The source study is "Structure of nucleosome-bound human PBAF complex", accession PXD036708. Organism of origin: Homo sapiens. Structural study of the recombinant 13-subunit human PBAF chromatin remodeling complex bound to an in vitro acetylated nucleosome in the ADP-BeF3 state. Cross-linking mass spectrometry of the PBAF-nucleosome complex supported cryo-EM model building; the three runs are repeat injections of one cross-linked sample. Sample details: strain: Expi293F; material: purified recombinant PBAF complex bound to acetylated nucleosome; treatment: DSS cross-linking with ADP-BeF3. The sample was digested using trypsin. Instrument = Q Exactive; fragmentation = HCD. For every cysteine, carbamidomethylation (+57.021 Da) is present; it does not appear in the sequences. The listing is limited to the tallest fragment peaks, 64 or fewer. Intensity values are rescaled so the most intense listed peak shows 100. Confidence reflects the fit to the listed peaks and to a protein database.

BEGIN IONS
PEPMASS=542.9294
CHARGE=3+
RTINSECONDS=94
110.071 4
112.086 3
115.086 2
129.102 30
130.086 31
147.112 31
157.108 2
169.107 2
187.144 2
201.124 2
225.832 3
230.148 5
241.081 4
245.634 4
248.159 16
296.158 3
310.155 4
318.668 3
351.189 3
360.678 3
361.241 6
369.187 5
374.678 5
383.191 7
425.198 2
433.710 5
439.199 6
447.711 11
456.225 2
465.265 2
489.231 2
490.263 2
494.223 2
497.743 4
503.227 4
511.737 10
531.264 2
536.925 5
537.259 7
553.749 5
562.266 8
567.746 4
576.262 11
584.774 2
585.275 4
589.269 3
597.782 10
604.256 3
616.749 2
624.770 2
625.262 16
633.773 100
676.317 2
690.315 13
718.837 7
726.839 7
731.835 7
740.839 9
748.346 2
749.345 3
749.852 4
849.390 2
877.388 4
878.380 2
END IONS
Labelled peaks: [(147.112, "y1 +K"), (248.159, "y2 +T"), (361.241, "y3 +L"), (351.189, "b3 +RGH"), (318.668, "b5(2+) +RE"), (383.191, "b6(2+) +E"), (447.711, "b7(2+) +E"), (511.737, "b8(2+) +Q"), (576.262, "b9(2+) +E"), (633.773, "b10(2+) +D"), (690.315, "b11(2+) +L"), (740.839, "b12(2+) +T"), (129.102, "y1-H2O"), (130.086, "y1-NH3"), (230.148, "y2-H2O"), (726.839, "y12-H2O(2+)"), (490.263, "b4-NH3"), (245.634, "b4-NH3(2+)"), (310.155, "b5-NH3(2+)"), (748.346, "b6-NH3"), (374.678, "b6-NH3(2+)"), (877.388, "b7-NH3"), (439.199, "b7-NH3(2+)"), (503.227, "b8-NH3(2+)"), (567.746, "b9-NH3(2+)"), (624.770, "b10-H2O(2+)"), (625.262, "b10-NH3(2+)"), (731.835, "b12-H2O(2+)"), (536.925, "prec-H2O(3+)"), (537.259, "prec-NH3(3+)"), (110.071, "imm. H"), (112.086, "imm. R-NH3")]
Candidate peptides: {"RGHREEEQEDLTK": 0.99}
Monoisotopic mass: 1625.7758 Da
Order not fixed by the main ion series: R1-H3, R4-E5